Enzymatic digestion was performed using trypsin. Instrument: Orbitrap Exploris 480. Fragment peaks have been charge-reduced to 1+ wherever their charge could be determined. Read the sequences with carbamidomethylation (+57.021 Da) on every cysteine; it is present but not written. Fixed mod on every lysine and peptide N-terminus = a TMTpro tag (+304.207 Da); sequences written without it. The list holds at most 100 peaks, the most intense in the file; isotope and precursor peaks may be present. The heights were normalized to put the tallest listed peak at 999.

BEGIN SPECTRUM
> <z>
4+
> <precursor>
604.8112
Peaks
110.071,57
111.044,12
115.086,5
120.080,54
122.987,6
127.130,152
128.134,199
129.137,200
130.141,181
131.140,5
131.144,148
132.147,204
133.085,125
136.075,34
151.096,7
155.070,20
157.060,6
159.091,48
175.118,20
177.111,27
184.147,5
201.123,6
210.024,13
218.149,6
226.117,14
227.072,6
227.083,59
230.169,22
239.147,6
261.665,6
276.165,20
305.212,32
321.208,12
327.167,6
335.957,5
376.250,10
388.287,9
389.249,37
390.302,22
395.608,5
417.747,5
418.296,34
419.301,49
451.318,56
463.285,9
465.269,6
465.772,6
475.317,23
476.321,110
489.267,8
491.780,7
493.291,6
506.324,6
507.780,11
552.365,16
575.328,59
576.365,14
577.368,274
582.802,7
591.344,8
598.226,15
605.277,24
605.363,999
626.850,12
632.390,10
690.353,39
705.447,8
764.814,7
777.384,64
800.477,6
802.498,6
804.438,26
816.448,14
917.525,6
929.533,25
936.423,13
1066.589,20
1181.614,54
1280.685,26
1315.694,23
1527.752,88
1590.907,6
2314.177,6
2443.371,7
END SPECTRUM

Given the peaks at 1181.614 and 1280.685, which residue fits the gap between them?
gap=99.071; residue=valine (V); residue mass=99.068

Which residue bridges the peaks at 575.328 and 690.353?
That is a gap of 115.025, so it matches aspartate (D) (residue mass 115.027).

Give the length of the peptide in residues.
It contains 18 residues.

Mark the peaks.
| m/z | ion |
|---|---|
| 175.118 | y1 |
| 276.165 | y2 |
| 389.249 | y3 |
| 575.328 | y4 |
| 690.353 | y5 |
| 777.384 | y6 |
| 376.250 | b1 |
| 463.285 | b2 |
| 591.344 | b3 |
| 816.448 | b5 |
| 929.533 | b6 |
| 1066.589 | b7 |
| 1181.614 | b8 |
| 1280.685 | b9 |
| 582.802 | b8-NH3++ |
| 110.071 | immonium H |
| 159.091 | immonium W |
| 305.212 | cleaved tag |
| 127.130 | tag reporter |
| 128.134 | tag reporter |
| 129.137 | tag reporter |
| 130.141 | tag reporter |
| 131.140 | tag reporter |
| 131.144 | tag reporter |
| 132.147 | tag reporter |

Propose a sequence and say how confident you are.
- ASQPQLHDVMDISDWITR [99%]

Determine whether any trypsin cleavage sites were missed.
Missed sites: 0.

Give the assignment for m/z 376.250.
m/z 376.250 is b1: the first residue (A), charge 1+.

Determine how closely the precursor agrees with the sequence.
The deviation from the calculated m/z of 604.8117 is -0.8 ppm.